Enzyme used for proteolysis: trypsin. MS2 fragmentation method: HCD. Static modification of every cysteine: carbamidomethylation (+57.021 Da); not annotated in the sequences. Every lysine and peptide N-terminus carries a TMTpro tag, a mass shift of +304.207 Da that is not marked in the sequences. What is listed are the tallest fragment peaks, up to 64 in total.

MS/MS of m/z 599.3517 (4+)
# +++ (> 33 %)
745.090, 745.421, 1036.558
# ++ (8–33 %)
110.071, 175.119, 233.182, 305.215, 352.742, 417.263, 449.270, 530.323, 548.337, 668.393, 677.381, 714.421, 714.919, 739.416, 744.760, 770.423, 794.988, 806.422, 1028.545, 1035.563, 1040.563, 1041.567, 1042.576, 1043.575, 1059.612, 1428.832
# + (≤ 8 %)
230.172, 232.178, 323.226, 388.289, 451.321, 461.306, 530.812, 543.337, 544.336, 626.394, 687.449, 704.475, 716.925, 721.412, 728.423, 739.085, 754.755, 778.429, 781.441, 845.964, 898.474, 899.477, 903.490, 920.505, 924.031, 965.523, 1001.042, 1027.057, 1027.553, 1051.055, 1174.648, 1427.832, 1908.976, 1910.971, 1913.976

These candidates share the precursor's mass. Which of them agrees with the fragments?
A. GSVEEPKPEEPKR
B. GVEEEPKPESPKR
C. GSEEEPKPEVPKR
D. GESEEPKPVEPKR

A. Matched fragment ions of the b and y series: 16 for A, 5 for B, 5 for C and 6 for D.

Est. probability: 99%
Explained peaks: [(175.119, "y1"), (305.215, "cleaved tag"), (352.742, "y3++"), (417.263, "y4++"), (449.270, "b2"), (530.323, "y8+++"), (548.337, "b3"), (668.393, "b7++"), (677.381, "b4"), (687.449, "y3-NH3"), (704.475, "y3"), (716.925, "b8++"), (778.429, "a5"), (781.441, "b9++"), (794.988, "y8++"), (806.422, "b5"), (845.964, "b10++"), (924.031, "y10++"), (1059.612, "y6")]